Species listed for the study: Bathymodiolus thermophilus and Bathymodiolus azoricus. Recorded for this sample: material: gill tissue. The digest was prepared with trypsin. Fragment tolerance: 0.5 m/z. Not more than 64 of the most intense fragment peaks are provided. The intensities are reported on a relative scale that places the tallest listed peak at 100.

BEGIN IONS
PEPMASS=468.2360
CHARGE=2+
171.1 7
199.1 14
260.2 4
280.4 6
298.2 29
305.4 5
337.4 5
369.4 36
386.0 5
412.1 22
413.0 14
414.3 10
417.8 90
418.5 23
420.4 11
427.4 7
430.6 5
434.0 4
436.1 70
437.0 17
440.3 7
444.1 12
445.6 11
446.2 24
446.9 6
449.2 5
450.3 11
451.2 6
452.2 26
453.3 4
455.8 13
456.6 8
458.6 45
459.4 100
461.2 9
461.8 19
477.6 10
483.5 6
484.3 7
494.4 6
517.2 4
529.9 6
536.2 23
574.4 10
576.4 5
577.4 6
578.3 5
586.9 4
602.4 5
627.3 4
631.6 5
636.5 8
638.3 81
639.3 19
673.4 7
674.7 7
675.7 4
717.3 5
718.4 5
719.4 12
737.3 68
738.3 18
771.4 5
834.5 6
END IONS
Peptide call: TPVWM[Oxidation]SAK
Probability correct: 99%
Molecular formula: C42H66N10O12S; Monoisotopic mass: 934.4582 Da; Precursor error: -0.8 ppm; Matched intensity: 50%; Cleavages seen: 5 of 7; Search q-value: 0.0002; Measured neutral mass: 934.457 Da; Residues the ladder does not order: M5-S6, A7-K8
Ions assigned:
171.1 a2
199.1 b2
298.2 b3
369.4 y6++
417.8 y7++
452.2 y4
453.3 y4 13C
459.4 parent-H2O++
484.3 b4
638.3 y5
639.3 y5 13C
718.4 b6
719.4 y6-H2O
737.3 y6
738.3 y6 13C
834.5 y7